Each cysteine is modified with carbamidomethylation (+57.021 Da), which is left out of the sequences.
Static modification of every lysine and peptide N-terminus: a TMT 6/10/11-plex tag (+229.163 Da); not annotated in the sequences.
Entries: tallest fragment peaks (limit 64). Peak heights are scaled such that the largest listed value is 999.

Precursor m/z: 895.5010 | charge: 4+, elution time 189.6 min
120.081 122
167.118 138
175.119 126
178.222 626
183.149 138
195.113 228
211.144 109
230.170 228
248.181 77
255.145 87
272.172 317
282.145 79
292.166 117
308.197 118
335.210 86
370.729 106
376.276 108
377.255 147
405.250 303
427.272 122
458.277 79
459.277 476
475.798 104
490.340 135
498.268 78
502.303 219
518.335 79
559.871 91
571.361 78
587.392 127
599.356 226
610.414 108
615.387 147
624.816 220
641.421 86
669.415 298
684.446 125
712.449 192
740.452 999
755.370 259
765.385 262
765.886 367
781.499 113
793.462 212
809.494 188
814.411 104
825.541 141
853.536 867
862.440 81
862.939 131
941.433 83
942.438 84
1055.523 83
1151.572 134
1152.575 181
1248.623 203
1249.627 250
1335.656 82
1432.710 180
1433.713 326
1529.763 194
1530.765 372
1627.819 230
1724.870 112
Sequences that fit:
#1 TQPLALPPPPPPPLPLPPPPSPPLADEQPEPR	90%
PTMs: only the fixed ones; Formula: C166[13C]4H265N38[15N]O45; Calculated monoisotopic mass: 3577.9751 Da; Explained intensity: 62%; From protein: Choline kinase alpha (Chka, O54804); Order taken from the database: T1-Q2, P3-L4, P7-L16, P23-L24, A25-D26, E27-Q28, P29-E30
Identified fragments: y_1 at 175.119 | cleaved tag at 230.170 | y_2-NH3 at 255.145 | y_2 at 272.172 | int. PPS at 282.145 | int. PPP at 292.166 | int. LPP at 308.197 | int. LPPP at 405.250 | b_2 at 459.277 | y_4 at 498.268 | int. PPPPL at 502.303 | int. PPLPL at 518.335 | int. PPPPPL at 599.356 | int. PPPLPL at 615.387 | y_11 2+ at 624.816 | a_4 at 641.421 | b_4 at 669.415 | b_5 at 740.452 | y_6 at 755.370 | y_14 2+ at 765.385 | y_14 2+ M+1 at 765.886 | a_6 at 825.541 | b_6 at 853.536 | y_16 2+ at 862.440 | y_16 2+ M+1 at 862.939 | y_8 at 941.433 | y_8 M+1 at 942.438 | y_10 at 1151.572 | y_10 M+1 at 1152.575 | y_11 at 1248.623 | y_11 M+1 at 1249.627 | y_12 at 1335.656 | y_13 at 1432.710 | y_14 at 1529.763

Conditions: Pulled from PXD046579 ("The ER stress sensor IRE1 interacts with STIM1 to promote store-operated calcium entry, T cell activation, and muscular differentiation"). This sample is of Mus musculus origin. Phosphoproteomic comparison of IRE1 knockout mouse embryonic fibroblasts with knockout cells re-expressing HA-tagged IRE1, grown in 25 mM glucose medium. Biological replicates of both genotypes were TMT-labelled, pooled and analysed in a single multiplexed run after phosphopeptide enrichment. Sample details: strain: mouse embryonic fibroblasts; material: cells; medium: 25 mM glucose medium; extract: Fe-NTA phosphopeptide enrichment; mixed genotypes: IRE1 knockout and IRE1 knockout with IRE1-HA re-expression. The proteins were cleaved with trypsin. How were the spectra acquired? On Orbitrap Fusion Lumos, using HCD.